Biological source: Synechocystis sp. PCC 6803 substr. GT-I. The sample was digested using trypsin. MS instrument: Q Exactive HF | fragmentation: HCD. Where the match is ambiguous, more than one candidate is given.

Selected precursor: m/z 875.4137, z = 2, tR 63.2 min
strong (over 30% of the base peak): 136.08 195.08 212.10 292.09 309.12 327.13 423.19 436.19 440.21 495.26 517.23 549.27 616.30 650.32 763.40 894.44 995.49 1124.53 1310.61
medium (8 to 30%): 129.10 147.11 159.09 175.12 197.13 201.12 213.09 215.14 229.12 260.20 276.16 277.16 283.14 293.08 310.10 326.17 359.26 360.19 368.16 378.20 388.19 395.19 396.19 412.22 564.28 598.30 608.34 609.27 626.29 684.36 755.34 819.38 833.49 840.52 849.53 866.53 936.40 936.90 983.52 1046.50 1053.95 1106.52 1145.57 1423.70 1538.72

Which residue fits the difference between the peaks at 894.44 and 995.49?
The residue mass of threonine (T) is 101.05, which matches the gap of 101.05.

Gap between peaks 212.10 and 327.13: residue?
The residue mass of aspartate (D) is 115.03, which matches the gap of 115.03.

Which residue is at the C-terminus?
K (lysine).

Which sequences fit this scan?
NPDLWETMLTLC[+57.0215]EK
Confidence: confident

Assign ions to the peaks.
y1 = 147.11, y2 = 276.16, y3 = 436.19, y4 = 549.27, y5 = 650.32, y6 = 763.40, y7 = 894.44, y8 = 995.49, y9 = 1124.53, y10 = 1310.61, y11 = 1423.70, y12 = 1538.72, b2 = 212.10, b3 = 327.13, b4 = 440.21, b5 = 626.29, b6 = 755.34, y1-18 = 129.10, y9-18 = 1106.52, b2-17 = 195.08, b3-18 = 309.12, b3-17 = 310.10, b4-17 = 423.19, b5-17 = 609.27, a4 = 412.22, a5 = 598.30, int LT-18 = 197.13, int DL-28 = 201.12, int PD = 213.09, int LT = 215.14, int DL = 229.12, int PDL = 326.17, imm W = 159.09

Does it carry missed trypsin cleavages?
It has none.

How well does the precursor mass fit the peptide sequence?
The calculated m/z equals 875.4129; accordingly, the error equals +0.9 ppm.